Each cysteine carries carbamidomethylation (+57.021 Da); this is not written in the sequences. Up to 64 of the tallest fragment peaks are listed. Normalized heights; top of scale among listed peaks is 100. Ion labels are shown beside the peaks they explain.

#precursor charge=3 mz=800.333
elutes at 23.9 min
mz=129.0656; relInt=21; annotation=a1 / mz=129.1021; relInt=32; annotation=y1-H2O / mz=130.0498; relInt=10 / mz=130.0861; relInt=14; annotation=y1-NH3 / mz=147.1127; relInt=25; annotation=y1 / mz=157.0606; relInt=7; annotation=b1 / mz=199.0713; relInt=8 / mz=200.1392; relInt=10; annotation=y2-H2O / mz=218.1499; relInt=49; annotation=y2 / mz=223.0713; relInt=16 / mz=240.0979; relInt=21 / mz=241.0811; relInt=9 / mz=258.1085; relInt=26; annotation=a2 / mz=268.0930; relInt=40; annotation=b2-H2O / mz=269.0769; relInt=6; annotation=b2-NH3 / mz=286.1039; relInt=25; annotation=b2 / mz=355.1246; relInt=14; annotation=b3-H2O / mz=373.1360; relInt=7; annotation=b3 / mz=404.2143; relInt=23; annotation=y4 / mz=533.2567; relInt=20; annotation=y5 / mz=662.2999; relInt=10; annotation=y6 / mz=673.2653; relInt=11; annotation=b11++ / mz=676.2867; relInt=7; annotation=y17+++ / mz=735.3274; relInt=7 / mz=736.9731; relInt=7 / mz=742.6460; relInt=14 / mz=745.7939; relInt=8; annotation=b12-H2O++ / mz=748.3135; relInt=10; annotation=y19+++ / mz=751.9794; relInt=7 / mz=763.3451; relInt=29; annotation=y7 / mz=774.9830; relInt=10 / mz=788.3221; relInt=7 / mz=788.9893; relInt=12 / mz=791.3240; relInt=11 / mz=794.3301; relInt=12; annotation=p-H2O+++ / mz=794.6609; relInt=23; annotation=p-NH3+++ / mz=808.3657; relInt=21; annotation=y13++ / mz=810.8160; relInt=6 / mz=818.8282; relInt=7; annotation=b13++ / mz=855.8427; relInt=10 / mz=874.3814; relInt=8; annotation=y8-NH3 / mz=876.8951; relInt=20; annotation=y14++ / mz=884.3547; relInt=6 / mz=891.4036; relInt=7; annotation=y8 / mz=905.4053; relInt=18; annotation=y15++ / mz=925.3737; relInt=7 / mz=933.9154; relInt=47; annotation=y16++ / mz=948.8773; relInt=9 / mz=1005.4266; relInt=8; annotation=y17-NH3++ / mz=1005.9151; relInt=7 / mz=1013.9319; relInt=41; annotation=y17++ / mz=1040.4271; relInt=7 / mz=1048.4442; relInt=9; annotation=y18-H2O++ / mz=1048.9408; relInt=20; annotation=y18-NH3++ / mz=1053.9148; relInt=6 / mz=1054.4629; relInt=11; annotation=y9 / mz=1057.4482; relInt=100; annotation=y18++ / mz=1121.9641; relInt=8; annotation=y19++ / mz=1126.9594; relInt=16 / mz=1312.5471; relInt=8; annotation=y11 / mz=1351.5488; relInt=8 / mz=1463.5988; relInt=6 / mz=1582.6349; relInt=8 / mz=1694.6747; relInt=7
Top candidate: (+42.01)-NESCGGHFREEYQTEEGEAK 85%
Modified residues: acetylation on the N-terminus; Formula: C98H143N29O40S; Monoisotopic mass: 2397.9768 Da; Backbone bonds with an ion: 16 of 19; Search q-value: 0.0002; Source protein: succinate dehydrogenase (sdhA, A0A0S3UKA6); Position in protein: 598-617; Protein's organism: Prevotella intermedia

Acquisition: Organism: Prevotella intermedia ATCC 25611 = DSM 20706. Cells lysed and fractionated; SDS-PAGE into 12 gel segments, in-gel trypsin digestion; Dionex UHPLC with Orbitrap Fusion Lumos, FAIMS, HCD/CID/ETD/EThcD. Experimental condition: strain: ATCC 25611. Digestion: trypsin. Note that the instrument was Orbitrap Fusion Lumos.